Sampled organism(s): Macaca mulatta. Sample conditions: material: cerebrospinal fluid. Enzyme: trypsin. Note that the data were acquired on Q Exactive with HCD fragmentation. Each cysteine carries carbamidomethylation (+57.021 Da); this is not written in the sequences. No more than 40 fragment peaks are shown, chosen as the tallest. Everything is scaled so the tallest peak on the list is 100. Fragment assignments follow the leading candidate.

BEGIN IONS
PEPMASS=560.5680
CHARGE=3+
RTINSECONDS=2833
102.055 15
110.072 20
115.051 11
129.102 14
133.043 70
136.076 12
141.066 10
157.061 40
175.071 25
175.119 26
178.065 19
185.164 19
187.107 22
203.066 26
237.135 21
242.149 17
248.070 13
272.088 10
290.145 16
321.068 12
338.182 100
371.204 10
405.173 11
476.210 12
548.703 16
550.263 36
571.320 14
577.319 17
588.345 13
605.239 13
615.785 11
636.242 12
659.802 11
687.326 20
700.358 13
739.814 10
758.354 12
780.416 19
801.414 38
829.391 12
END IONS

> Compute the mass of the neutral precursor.
1678.682 Da, calculated as (m/z − 1.00728) × 3.

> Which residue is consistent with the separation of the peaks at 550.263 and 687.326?
Gap of 137.063 observed, consistent with residue mass 137.059 for histidine (H).

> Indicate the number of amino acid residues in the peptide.
Its length is 14 residues.

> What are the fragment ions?
175.12	y1 +R
338.18	y2 +Y
550.26	y4 +PD
687.33	y5 +H
758.35	y6 +A
829.39	y7 +A
615.79	y10++ +LCQ
203.07	b2 +SD
605.24	b11-H2O++
175.07	a2
110.07	Imm-H
133.04	Imm-C(cam)
136.08	Imm-Y

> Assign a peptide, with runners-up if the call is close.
{"SDCSLCQAAHPDYR": "confident, 99%"}

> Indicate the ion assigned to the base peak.
m/z 338.182 is labelled y2, which refers to the last 2 residues (YR), charge 1+.

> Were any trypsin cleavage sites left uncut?
Zero missed sites.

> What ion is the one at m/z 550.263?
The m/z 550.263 peak is y4, meaning the last 4 residues (PDYR), charge 1+.